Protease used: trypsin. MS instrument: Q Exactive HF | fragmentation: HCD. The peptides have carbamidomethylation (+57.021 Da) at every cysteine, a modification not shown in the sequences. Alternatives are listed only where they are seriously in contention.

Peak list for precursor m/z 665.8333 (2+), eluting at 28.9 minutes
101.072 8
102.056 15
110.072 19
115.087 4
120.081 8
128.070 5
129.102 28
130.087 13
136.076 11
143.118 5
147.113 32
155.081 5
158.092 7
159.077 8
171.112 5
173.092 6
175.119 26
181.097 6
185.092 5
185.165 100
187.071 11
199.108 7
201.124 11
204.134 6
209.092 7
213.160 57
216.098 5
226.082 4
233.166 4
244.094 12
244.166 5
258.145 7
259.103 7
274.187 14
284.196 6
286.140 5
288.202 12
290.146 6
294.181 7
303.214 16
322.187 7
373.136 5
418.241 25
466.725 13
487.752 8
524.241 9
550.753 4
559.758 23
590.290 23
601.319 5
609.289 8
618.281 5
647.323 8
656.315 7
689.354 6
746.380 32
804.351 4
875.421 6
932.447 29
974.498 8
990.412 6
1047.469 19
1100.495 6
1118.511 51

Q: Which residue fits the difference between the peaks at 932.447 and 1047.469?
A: Here the gap is 115.022, a match for aspartate (D) with its residue mass of 115.027.

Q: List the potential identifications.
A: {"LVADGEGVGDDRK": "99%"}

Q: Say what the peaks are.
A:
mz,ion
147.11,y1
303.21,y2
418.24,y3
590.29,y5
689.35,y6
746.38,y7
875.42,y8
932.45,y9
466.73,y9++
1047.47,y10
524.24,y10++
1118.51,y11
559.76,y11++
609.29,y12++
213.16,b2
284.20,b3
129.10,y1-H2O
130.09,y1-NH3
1100.50,y11-H2O
550.75,y11-H2O++
185.17,a2
143.12,internal VA-CO
159.08,internal AD-CO
171.11,internal VA
187.07,internal AD
244.09,internal ADG
286.14,internal VAD
373.14,internal ADGE
102.06,imm(E)

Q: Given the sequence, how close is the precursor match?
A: Using the theoretical m/z of 665.8335, one obtains an error of -0.3 ppm.

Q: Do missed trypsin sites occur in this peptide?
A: The enzyme failed to cut after R12, giving a count of 1.